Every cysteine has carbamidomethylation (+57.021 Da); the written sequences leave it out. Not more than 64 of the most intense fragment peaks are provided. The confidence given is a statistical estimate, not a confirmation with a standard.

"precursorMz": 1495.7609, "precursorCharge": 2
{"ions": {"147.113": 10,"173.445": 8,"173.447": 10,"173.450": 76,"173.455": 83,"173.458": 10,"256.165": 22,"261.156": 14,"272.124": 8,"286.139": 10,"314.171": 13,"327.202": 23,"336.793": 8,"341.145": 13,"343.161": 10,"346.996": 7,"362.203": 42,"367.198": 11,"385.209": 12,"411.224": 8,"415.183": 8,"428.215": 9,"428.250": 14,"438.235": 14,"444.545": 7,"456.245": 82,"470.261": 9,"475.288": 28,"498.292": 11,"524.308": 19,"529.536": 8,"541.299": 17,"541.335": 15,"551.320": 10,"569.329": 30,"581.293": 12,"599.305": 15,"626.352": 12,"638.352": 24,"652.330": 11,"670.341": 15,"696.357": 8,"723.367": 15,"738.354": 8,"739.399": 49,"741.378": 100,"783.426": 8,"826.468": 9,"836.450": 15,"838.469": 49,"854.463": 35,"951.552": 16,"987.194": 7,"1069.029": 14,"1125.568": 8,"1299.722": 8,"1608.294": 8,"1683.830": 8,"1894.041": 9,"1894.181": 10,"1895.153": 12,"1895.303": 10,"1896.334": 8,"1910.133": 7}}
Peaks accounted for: 147.113 y1 +K, 261.156 y2 +N, 362.203 y3 +T, 475.288 y4 +I, 638.352 y5 +Y, 739.399 y6 +T, 838.469 y7 +V, 951.552 y8 +I, 1683.830 y14, 1069.029 y18(2+), 1125.568 y19(2+) +I, 256.165 b3 +AAL, 327.202 b4 +A, 456.245 b5 +E, 569.329 b6 +I, 626.352 b7 +G, 741.378 b8 +D, 854.463 b9 +I, 438.235 b5-H2O, 551.320 b6-H2O, 723.367 b8-H2O, 836.450 b9-H2O, 428.250 a5, 541.335 a6, 826.468 a9, 286.139 internal IGD, 314.171 internal LAE, 341.145 internal PDQ, 385.209 internal ALAE, 415.183 internal EIGD, 470.261 internal DQIL
Top candidate: AALAEIGDIPDQILDDCTQIVTYITNK
Confidence: very high
Modified residues: only the fixed ones
Matched intensity: 61%
Backbone bonds with an ion: 16 of 26
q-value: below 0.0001
Taxon: Sulfurospirillum multivorans
Residues whose order the peaks leave open: A1-L3, P10-I13, L14-Q19

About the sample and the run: Organisms in this study: Sulfurospirillum multivorans and Sulfurospirillum cavolei NBRC 109482. The sample: material: cells; extract: crude extract, short SDS gel cleanup. Digestion protease: trypsin. Instrument: Orbitrap Fusion (fragmentation by HCD).